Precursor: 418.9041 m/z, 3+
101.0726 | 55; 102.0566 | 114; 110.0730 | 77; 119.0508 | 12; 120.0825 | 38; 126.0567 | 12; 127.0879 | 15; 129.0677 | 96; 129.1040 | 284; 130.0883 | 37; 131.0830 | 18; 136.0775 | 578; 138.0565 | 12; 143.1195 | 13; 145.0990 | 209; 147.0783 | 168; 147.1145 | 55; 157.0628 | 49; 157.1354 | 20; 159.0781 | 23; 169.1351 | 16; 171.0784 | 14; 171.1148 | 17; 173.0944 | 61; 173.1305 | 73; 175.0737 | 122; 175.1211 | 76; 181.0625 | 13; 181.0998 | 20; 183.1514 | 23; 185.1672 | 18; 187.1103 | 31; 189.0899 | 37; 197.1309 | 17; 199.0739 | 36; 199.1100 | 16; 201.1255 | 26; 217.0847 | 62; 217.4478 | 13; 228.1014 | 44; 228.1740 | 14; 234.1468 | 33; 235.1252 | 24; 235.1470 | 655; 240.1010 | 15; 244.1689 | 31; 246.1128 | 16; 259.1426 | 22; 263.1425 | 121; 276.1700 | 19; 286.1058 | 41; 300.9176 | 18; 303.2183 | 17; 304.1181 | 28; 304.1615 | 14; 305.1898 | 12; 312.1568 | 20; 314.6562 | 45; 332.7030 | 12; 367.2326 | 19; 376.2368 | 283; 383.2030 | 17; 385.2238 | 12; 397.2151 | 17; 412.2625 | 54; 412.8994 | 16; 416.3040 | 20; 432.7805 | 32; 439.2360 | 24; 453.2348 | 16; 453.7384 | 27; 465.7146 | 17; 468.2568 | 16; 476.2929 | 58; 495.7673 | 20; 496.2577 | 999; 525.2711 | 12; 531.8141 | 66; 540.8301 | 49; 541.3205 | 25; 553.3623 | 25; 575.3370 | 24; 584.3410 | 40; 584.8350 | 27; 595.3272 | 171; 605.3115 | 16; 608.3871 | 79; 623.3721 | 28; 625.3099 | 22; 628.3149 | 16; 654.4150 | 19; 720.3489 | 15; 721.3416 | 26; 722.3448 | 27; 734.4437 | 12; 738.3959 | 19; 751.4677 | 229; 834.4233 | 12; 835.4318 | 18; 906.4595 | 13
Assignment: SSESIPTHLRK (prob. 99%)
Mods: none; Theoretical neutral mass: 1253.6728 Da; Precursor mass error: +14.1 ppm; Matched intensity: 28%; Bonds covered: 10 of 10; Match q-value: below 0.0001; Protein's organism: Leuconostoc gelidum; Observed mass: 1253.690 Da
Peak assignments: 147.1145 (y(1) +K) | 303.2183 (y(2) +R) | 416.3040 (y(3) +L) | 553.3623 (y(4) +H) | 654.4150 (y(5) +T) | 751.4677 (y(6) +P) | 376.2368 (y(6)²⁺) | 432.7805 (y(7)²⁺ +I) | 476.2929 (y(8)²⁺ +S) | 584.3410 (y(10)²⁺ +SE) | 175.0737 (b(2) +SS) | 304.1181 (b(3) +E) | 129.1040 (y(1)-H2O) | 130.0883 (y(1)-NH3) | 734.4437 (y(6)-NH3) | 367.2326 (y(6)-H2O²⁺) | 531.8141 (y(9)-H2O²⁺) | 157.0628 (b(2)-H2O) | 286.1058 (b(3)-H2O) | 147.0783 (a(2)) | 412.8994 (parent-H2O³⁺) | 102.0566 (imm. E) | 110.0730 (imm. H)

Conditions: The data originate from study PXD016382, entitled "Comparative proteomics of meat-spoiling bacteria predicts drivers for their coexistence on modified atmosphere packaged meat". Sample details: material: bacterial cells; medium: meat simulation medium; time: exponential growth phase. enzyme=trypsin. Recorded with HCD fragmentation (instrument: Q Exactive HF-X).